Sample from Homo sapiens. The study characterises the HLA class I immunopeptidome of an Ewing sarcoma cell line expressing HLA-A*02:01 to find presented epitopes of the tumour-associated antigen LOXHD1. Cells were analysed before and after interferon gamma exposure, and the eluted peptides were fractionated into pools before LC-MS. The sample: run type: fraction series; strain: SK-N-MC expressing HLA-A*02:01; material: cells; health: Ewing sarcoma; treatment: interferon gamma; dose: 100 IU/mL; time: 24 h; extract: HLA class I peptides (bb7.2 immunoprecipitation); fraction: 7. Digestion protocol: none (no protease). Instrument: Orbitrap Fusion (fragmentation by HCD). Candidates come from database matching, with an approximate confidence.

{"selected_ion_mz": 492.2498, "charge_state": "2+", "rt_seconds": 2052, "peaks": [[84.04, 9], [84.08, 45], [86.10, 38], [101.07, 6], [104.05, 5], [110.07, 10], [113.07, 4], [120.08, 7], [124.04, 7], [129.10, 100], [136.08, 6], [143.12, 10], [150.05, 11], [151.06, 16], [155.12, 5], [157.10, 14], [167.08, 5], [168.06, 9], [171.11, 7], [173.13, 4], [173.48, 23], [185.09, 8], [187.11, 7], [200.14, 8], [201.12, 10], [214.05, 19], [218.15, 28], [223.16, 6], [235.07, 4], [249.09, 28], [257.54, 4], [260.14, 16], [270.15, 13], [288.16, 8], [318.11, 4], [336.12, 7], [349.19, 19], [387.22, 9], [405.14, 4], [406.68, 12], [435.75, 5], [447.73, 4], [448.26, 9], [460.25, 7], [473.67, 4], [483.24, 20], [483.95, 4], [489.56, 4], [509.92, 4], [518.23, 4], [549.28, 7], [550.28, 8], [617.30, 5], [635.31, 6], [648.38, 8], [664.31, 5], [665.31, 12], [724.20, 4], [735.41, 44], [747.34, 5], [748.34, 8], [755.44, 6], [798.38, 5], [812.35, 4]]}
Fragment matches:
84.08,K-NH3 immonium
86.10,L/I immonium
104.05,M immonium
185.09,b2-CH4SO
200.14,y2-H2O
201.12,y2-NH3
218.15,y2
249.09,b2
270.15,internal-SSI-H2O
288.16,internal-SSI
318.11,b3-H2O
336.12,b3
349.19,y3
387.22,internal-SSIV
405.14,b4-H2O
447.73,b8^2
448.26,y4
460.25,p-CH4SO^2
483.24,p-H2O^2
518.23,b5-H2O
617.30,b6-H2O
635.31,b6
648.38,y6
735.41,y7
748.34,b7-H2O
ID: TM(+15.99)SSIVMKA (0.99)
Elemental formula: C40H74N10O14S2
Calculated monoisotopic mass: 982.4827 Da
Precursor mass error: +2.3 ppm
Explained intensity: 47%
Bonds covered: 6 of 8
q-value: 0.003
Protein match: Lysophosphatidylcholine acyltransferase 1 (LPCAT1, Q8NF37)
Organism: Homo sapiens
Measured neutral mass: 982.485 Da
Order not shown by the fragments: T1-M2, S4-I5